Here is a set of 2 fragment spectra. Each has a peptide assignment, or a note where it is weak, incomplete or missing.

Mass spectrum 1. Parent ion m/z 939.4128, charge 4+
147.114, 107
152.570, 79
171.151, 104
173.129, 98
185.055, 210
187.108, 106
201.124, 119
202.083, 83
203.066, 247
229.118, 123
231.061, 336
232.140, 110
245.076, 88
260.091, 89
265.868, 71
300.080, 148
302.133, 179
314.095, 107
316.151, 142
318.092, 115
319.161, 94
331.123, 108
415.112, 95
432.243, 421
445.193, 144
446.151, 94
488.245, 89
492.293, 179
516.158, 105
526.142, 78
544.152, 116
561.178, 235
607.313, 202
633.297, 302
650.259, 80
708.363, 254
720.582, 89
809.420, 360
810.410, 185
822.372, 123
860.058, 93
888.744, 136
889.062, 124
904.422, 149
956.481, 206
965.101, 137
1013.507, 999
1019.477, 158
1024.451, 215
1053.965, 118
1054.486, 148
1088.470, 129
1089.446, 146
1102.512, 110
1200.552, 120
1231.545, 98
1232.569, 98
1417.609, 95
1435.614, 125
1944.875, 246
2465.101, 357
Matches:
1) DDSNESDVVESLDEIYHTGTFAQIHEM(ox)QDLGDK at M+1 (confidence 0.70)
2) DDSNESDVVESLDEIYHTGTFAQ(deam)IHEM(ox)QDLGDK (confidence 0.10)
Neutral mass: 3753.622 Da (M+1 peak)
Annotated peaks, assuming the first:
* 432.243 = y4+
* 231.061 = b2+
* 203.066 = a2+
* 561.178 = b5+
* 302.133 = y3-NH3+
* 300.080 = b3-H2O+
* 445.193 = int(ESLD)
* 316.151 = int(VES)
* 888.744 = y23+++
* 1088.470 = y9+
* 822.372 = y7+
* 1200.552 = y21-CH4SO++
* 1053.965 = y18++
* 544.152 = b5-NH3+
* 318.092 = b3+
* 331.123 = int(SNE)
* 147.114 = y1+
* 1232.569 = y21++
* 415.112 = b4-NH3+
* 319.161 = y3+
* 446.151 = int(DSNE)

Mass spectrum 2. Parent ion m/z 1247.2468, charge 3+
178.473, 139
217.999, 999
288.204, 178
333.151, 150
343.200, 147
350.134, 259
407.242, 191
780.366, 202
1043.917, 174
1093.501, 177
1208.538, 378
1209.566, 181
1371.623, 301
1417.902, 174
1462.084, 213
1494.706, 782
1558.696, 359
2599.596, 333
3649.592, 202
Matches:
1) HGVITGQDGVEDYFTLYADVPLNDM(ox)FGYSTELR at M+1 (confidence 0.45)
2) HGVITGQDGVEDYFTLYADVPLN(deam)DM(ox)FGYSTELR (confidence 0.15)
Neutral mass: 3738.719 Da (M+1 peak)
Annotated peaks, assuming the first:
* 1371.623 = b13+
* 350.134 = int(YAD)
* 407.242 = b4+
* 288.204 = y2+

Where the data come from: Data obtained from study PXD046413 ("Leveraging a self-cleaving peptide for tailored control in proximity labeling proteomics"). The specimen is from Homo sapiens. Conditions of this sample: material: cells; extract: streptavidin pull-down of biotinylated proteins. The digestion used trypsin. Mass spectrometer used: Q Exactive HF. Peaks come from MaxQuant's processed lists, in which most multiply charged fragments are given as 1+.